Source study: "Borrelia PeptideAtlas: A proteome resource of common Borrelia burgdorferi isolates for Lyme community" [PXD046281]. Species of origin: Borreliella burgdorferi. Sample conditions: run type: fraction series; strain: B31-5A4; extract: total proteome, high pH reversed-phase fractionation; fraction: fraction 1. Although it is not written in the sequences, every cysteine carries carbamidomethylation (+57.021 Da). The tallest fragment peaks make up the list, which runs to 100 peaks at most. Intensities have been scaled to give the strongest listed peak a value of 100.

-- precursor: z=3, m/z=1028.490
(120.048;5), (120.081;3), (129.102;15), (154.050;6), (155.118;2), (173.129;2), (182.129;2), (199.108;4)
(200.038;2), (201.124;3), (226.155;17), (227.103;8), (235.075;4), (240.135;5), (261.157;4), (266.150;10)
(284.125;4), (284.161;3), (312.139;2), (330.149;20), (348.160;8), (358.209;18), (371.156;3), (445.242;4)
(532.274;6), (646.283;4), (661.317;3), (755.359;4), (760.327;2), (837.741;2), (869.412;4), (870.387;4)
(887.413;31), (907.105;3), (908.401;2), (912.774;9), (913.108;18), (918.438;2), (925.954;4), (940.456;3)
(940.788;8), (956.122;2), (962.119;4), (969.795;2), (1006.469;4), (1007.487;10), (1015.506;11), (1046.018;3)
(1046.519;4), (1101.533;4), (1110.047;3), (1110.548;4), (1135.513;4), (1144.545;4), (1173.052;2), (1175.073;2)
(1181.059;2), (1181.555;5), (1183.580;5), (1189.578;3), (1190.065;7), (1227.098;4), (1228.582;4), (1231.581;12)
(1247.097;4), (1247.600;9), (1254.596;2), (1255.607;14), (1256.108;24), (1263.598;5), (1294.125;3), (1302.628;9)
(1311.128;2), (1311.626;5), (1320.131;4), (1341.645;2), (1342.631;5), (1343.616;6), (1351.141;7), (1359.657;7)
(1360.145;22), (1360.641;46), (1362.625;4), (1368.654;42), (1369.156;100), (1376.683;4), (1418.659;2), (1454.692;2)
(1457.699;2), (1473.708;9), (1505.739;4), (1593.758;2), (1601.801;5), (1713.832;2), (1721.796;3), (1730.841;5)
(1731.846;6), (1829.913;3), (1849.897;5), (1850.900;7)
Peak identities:
mz,ion
261.157,y2
358.209,y3
445.242,y4
532.274,y5
661.317,y6
887.413,y8
1015.506,y9
1144.545,y10
1231.581,y11
1473.708,y13
1601.801,y14
1730.841,y15
1829.913,y16
1046.018,y18^2+
1110.047,y19^2+
1183.580,y20^2+
1227.098,y21^2+
1255.607,y22^2+
1368.654,y24^2+
912.774,y24^3+
201.124,b2
348.160,b3
870.387,y8-NH3
1713.832,y15-NH3
1101.533,y19-NH3^2+
1175.073,y20-NH3^2+
1247.097,y22-NH3^2+
1359.657,y24-H2O^2+
1360.145,y24-NH3^2+
284.161,b3-CH4SO
330.149,b3-H2O
1418.659,b13-CH4SO
918.438,b16-NH3^2+
173.129,a2
199.108,internal-PE-CO
226.155,internal-KP
227.103,internal-PE
235.075,internal-SM(+15.99)
284.125,internal-PEG
371.156,internal-PEGS
646.283,internal-PEGSFQ
120.081,imm F
913.108,y24^3+ isotope
1046.519,y18^2+ isotope
1110.548,y19^2+ isotope
1247.600,y22-NH3^2+ isotope
1256.108,y22^2+ isotope
1360.641,y24-NH3^2+ isotope
1369.156,y24^2+ isotope
1731.846,y15 isotope
Possible sequences:
- ISM(+15.99)PEGSFQNFVEKIESEKPEESSPKN: 99%
Modifications: oxidation on M3
Molecular formula: C133H207N33O49S
Theoretical neutral mass: 3082.4441 Da
Backbone bonds with an ion: 20 of 26
Observed mass: 3082.448 Da
Order taken from the database: I1-S2, P4-E5, N10-F11, I15-E16, P20-E21, K26-N27